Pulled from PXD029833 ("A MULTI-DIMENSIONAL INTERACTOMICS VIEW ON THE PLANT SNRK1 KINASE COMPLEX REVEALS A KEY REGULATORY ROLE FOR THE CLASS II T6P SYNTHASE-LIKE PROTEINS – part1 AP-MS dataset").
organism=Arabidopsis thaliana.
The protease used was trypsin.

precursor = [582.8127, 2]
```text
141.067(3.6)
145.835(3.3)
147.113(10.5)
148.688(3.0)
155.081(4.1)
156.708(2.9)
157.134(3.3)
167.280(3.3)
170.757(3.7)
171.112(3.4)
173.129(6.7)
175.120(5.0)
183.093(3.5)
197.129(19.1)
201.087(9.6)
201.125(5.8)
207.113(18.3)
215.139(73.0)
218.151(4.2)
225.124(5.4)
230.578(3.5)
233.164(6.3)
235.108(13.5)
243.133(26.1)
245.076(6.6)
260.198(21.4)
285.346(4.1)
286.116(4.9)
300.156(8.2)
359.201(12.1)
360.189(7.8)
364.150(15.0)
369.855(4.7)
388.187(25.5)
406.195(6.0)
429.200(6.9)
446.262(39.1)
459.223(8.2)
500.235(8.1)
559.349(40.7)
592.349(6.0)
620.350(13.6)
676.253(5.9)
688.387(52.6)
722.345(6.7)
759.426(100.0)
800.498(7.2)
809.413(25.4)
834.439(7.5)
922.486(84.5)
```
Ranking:
1) ELYAEIGELK, probability 0.99
PTMs: none
Elemental formula: C53H85N11O18
Error: +3.0 ppm
Matched intensity: 74%
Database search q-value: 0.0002
Residues the ladder does not order: E1-L2, G7-E8
Peak labels: 147.11 is y1, 260.20 is y2, 446.26 is y4, 559.35 is y5, 688.39 is y6, 759.43 is y7, 922.49 is y8, 243.13 is b2, 406.20 is b3, 225.12 is b2-H2O, 388.19 is b3-H2O, 459.22 is b4-H2O, 215.14 is a2, 171.11 is int. IG, 201.09 is int. AE, 207.11 is int. YA-CO, 235.11 is int. YA, 300.16 is int. EIG, 364.15 is int. YAE, 429.20 is int. EIGE